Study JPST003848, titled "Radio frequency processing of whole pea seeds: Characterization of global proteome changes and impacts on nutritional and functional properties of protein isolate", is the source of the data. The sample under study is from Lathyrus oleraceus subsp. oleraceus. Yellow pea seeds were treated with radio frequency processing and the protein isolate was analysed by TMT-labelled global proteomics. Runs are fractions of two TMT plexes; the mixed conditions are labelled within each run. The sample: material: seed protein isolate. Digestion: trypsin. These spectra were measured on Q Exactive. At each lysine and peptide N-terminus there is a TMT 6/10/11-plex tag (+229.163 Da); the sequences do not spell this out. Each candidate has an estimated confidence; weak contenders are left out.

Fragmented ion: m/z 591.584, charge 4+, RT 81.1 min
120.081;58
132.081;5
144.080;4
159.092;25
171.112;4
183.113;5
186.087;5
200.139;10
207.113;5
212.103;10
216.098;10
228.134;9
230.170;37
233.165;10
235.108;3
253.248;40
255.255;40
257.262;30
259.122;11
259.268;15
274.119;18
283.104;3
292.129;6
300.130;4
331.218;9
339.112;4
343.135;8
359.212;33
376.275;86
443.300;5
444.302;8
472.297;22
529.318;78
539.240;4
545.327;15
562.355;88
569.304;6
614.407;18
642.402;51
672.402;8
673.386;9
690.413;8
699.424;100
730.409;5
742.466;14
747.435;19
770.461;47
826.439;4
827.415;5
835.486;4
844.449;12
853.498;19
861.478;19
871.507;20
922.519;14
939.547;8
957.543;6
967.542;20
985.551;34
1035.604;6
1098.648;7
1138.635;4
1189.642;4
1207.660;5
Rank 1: EIGLGATNIGSFINGQWK, 99%
Modifications: only the fixed ones | Formula: C102[13C]8H173N25[15N]2O30 | Intensity explained: 79% | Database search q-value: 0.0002
Peak assignments: 120.081 is Imm-F, 159.092 is Imm-W, 171.112 is internal IG, 186.087 is internal GQ, 200.139 is internal NI-CO, 207.113 is internal SF-CO, 216.098 is internal TN, 228.134 is internal NI, 230.170 is whole tag, 235.108 is internal SF, 274.119 is internal GSF-H2O, 292.129 is internal GSF, 300.130 is internal NGQ, 331.218 is a1, 359.212 is b1, 376.275 is y1, 444.302 is a2, 472.297 is b2, 529.318 is b3, 545.327 is y2-NH3, 562.355 is y2, 614.407 is a4, 642.402 is b4, 672.402 is y3-H2O, 673.386 is y3-NH3, 690.413 is y3, 699.424 is b5, 730.409 is y4-NH3, 742.466 is a6, 747.435 is y4, 770.461 is b6, 844.449 is y5-NH3, 853.498 is b7-H2O, 861.478 is y5, 871.507 is b7, 957.543 is y6-NH3, 967.542 is b8-H2O, 985.551 is b8, 1138.635 is b10-NH3